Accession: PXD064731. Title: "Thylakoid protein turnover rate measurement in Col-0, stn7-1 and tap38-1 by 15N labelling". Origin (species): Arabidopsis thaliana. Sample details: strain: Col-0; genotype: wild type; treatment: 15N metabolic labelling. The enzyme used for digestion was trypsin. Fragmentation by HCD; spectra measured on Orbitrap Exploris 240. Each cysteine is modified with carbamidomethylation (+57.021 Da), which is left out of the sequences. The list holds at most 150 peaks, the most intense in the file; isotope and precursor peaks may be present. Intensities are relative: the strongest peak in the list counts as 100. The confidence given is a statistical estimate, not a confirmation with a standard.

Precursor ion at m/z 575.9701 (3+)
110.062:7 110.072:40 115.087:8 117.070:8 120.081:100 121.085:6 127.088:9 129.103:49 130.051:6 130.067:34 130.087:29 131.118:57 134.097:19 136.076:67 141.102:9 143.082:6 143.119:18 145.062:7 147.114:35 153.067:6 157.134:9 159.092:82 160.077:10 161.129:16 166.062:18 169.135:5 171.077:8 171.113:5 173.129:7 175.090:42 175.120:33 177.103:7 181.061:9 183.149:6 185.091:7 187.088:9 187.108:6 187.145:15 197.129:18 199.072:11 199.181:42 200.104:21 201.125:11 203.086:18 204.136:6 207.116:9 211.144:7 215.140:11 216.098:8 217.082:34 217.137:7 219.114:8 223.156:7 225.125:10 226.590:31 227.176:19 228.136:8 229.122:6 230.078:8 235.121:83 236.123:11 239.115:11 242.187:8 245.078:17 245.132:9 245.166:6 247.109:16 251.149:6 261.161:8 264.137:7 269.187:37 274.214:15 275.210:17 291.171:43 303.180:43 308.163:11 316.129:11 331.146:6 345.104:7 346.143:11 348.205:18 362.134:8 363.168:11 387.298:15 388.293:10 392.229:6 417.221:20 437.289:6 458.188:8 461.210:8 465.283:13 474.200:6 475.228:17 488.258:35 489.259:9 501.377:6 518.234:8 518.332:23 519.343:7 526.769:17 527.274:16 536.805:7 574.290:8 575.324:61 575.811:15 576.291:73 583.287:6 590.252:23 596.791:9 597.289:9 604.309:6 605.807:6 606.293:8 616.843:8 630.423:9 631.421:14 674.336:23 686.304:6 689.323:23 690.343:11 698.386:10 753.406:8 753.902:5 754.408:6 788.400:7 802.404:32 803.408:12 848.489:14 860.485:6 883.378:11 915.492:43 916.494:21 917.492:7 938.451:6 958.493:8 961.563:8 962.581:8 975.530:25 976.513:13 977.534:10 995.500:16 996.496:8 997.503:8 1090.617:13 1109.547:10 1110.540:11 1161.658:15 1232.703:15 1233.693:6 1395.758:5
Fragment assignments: 129.10 y1-H2O; 130.09 y1-NH3; 136.08 immonium Y; 147.11 y1; 159.09 immonium W; 175.09 a2; 203.09 b2; 275.21 y2; 331.15 b3; 363.17 internal-AQY; 388.29 y3; 501.38 y4; 536.81 y8-H2O^2+; 574.29 internal-LW(+31.99)EL; 590.25 internal-ELW(+31.99)E; 616.84 y10^2+; 630.42 y5; 698.39 y11^2+; 753.41 y12-H2O^2+; 753.90 y12-H2O^2+ iso1; 754.41 y12-H2O^2+ iso2; 848.49 y6; 961.56 y7; 1090.62 y8; 1161.66 y9; 1232.70 y10; 1395.76 y11
Best candidate: MAQYAAELW(+31.99)ELLKK - 0.75 or anything else - 0.25
Precursor neutral mass: 1724.888 Da